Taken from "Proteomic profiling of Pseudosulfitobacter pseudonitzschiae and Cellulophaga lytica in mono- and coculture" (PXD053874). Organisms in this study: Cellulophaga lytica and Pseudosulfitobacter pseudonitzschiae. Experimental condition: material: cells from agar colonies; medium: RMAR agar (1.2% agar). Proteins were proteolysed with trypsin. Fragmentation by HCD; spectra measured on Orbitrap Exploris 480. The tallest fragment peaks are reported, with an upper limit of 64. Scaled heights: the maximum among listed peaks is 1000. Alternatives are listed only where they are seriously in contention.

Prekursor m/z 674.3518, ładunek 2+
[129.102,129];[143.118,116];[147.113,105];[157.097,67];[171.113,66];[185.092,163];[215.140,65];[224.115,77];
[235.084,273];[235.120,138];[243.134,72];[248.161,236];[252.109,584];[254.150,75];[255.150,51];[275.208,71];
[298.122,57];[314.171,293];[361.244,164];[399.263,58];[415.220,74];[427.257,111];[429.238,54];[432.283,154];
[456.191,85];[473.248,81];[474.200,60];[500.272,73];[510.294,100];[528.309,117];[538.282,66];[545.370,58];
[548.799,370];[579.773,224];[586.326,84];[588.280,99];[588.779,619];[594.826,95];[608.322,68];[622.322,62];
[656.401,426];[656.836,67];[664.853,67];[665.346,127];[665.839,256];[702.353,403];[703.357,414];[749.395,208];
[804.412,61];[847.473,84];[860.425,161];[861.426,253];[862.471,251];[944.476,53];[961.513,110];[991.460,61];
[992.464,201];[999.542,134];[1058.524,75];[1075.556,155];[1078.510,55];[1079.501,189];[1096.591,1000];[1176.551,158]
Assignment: NHPHLYLGGSPR (prob. 99%)
Modified residues: none
Chemical formula: C60H90N20O16
Monoisotopic mass: 1346.6844 Da
Cleavages seen: 6 of 11
Species: Cellulophaga lytica
Explained peaks: 1096.591 (y10), 252.109 (b2), 548.799 (y10^2), 235.084 (b2-NH3), 665.839 (precursor-NH3^2), 862.471 (y8), 749.395 (y7), 999.542 (y9), 665.346 (precursor-H2O^2), 586.326 (y6), 473.248 (y5), 224.115 (a2), 1058.524 (b10-H2O), 500.272 (y9^2), 608.322 (y11-H2O^2)